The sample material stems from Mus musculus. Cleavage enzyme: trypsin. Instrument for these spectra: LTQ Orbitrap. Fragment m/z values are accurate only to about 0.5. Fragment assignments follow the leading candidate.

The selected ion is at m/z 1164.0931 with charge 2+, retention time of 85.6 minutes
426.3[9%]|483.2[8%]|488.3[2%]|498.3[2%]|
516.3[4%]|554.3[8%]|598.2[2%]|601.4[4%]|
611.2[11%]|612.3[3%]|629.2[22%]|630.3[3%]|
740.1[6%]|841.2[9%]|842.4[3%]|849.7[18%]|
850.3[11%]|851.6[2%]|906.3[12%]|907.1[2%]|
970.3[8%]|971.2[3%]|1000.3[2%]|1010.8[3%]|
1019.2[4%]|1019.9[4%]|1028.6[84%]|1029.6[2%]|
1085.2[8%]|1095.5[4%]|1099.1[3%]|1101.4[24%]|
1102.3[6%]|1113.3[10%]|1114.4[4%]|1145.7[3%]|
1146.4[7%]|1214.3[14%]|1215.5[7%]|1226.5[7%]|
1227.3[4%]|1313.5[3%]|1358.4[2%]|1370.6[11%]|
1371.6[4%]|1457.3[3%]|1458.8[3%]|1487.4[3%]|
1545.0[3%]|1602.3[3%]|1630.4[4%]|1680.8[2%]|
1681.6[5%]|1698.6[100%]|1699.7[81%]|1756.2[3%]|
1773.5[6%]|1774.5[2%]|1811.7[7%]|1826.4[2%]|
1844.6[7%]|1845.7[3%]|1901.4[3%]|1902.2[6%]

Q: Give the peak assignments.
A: 426.3: y4; 483.2: y5 +G; 554.3: y6 +A; 740.1: y8 +GE; 841.2: y9 +T; 970.3: y10 +E; 1101.4: y11 +M; 1214.3: y12 +I; 1313.5: y13 +V; 1370.6: y14 +G; 1698.6: y18; 849.7: y18²⁺; 1811.7: y19 +L; 906.3: y19²⁺; 1028.6: y21²⁺ +PF; 1085.2: y22²⁺ +L; 516.3: b5; 629.2: b6 +L; 1226.5: b13; 1773.5: b18; 1844.6: b19 +A; 1680.8: y18-H2O; 1681.6: y18-NH3; 498.3: b5-H2O; 611.2: b6-H2O; 1095.5: b12-H2O; 488.3: a5; 601.4: a6; 1113.3: b12 or y23²⁺; 612.3: b6-H2O+i; 630.3: b6+i; 971.2: y10+i; 1102.3: y11+i; 1215.5: y12+i; 1227.3: b13+i; 1371.6: y14+i; 1699.7: y18+i; 1774.5: b18+i; 1845.7: b19+i

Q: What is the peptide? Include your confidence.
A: TGLPFLPGSSGVIMETGEAGPPGR (0.99)

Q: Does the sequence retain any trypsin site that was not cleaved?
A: No site was missed.

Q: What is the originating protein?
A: EMILIN-2 (Emilin2, Q8K482), residues 854 to 877.

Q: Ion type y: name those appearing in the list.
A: y4, y5, y6, y8, y9, y10, y11, y12, y13, y14, y18, y19, y21 and y22.